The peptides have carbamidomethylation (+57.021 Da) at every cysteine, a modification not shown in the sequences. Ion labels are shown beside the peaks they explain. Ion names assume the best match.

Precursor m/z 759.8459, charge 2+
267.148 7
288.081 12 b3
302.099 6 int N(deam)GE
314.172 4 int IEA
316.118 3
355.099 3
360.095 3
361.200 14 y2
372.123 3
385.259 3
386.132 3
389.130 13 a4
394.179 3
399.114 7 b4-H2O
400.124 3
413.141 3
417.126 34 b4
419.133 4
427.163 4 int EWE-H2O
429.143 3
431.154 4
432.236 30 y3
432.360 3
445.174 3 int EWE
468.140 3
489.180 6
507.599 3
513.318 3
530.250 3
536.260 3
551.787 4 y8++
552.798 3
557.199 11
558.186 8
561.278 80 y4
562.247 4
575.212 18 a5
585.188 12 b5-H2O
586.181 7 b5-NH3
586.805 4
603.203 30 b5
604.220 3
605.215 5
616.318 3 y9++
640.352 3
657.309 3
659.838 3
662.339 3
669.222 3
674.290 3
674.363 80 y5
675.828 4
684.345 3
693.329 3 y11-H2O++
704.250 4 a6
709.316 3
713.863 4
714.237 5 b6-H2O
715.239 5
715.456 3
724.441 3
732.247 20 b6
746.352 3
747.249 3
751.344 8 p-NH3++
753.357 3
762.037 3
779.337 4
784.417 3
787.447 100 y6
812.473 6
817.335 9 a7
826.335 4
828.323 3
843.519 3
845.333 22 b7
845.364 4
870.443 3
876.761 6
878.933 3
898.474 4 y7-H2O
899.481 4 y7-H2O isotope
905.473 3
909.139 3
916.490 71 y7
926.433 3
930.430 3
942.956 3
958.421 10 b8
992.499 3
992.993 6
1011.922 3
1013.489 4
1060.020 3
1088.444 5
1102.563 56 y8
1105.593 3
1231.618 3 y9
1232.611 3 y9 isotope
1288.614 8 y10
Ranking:
1. DN(deam)GEWELIEAWR - 0.98
PTMs: deamidation on N2; Chemical formula: C68H95N17O23; Calculated mass: 1517.6787 Da; Mass error: -0.9 ppm; Cleavages seen: 9 of 11; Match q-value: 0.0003; Measured neutral mass: 1517.677 Da

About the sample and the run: Sample origin: Adineta vaga. Sample conditions: material: whole animal soluble protein extract. Cleaved with trypsin. Spectra were acquired on timsTOF Pro.